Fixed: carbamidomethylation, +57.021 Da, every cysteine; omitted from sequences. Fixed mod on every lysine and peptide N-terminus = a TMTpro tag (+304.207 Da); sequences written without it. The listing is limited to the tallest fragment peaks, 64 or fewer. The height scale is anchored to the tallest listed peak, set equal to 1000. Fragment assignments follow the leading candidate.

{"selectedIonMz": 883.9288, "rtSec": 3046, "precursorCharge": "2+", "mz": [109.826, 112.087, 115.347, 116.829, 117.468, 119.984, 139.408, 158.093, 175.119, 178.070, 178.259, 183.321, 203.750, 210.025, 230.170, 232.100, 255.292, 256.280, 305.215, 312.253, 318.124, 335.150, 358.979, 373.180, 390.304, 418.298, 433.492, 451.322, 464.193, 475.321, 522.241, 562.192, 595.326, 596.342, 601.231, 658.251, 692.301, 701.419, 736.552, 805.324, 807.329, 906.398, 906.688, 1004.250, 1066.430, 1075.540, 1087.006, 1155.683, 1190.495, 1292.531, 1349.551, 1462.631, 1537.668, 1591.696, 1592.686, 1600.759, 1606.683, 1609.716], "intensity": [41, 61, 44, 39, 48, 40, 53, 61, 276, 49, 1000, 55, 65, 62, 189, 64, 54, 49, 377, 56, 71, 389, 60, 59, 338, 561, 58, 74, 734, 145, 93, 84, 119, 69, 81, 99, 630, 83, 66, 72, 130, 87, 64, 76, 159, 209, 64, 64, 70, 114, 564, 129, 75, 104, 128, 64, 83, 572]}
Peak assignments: 175.119 is y1, 335.150 is y2, 464.193 is y3, 692.301 is y5, 807.329 is y6, 906.398 is y7, 1066.430 is y8, 1292.531 is y10, 1349.551 is y11, 418.298 is b1, 475.321 is b2, 701.419 is b4, 1075.540 is b7, 158.093 is y1-NH3, 318.124 is y2-NH3, 562.192 is y4-NH3, 390.304 is a1, 601.231 is PECVD internal, 112.087 is immonium R-NH3, 305.215 is tag ion
Top hit: IGPECVDIDECR (prob. 90%)
Modified residues: only the fixed ones
Chemical formula: C66[13C]7H120N18[15N]2O26S2
Precursor mass error: +7.4 ppm
Share of listed intensity explained: 55%
Bonds covered: 9 of 11
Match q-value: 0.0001
Protein: EGF-containing fibulin-like extracellular matrix protein 2 (Efemp2, Q9WVJ9)
Taxon: Mus musculus
Observed mass: 1765.843 Da
Residues the ladder does not order: P3-E4, I8-D9

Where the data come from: Taxonomy: Mus musculus. Recorded for this sample: material: heart. Cleaved with trypsin. Precursors were fragmented using HCD; instrument: Orbitrap Fusion Lumos.